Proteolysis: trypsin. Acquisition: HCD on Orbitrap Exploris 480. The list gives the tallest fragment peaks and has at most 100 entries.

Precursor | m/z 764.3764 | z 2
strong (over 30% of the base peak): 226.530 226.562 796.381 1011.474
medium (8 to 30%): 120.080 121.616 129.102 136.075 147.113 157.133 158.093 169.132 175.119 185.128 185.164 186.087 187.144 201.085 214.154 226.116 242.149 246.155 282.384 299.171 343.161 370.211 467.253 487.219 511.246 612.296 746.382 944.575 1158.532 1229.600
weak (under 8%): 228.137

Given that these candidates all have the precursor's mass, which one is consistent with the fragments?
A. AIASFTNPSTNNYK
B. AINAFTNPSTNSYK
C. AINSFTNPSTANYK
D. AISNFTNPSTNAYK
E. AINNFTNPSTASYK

Answer: B, AINAFTNPSTNSYK.

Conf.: confident
What each peak is: 147.113 -> y(1), 511.246 -> y(4), 612.296 -> y(5), 796.381 -> y(7), 1011.474 -> y(9), 1158.532 -> y(10), 185.128 -> b(2), 299.171 -> b(3), 370.211 -> b(4), 129.102 -> y(1)-H2O, 157.133 -> a(2), 158.093 -> int(NA-CO), 186.087 -> int(NA), 120.080 -> immonium F, 136.075 -> immonium Y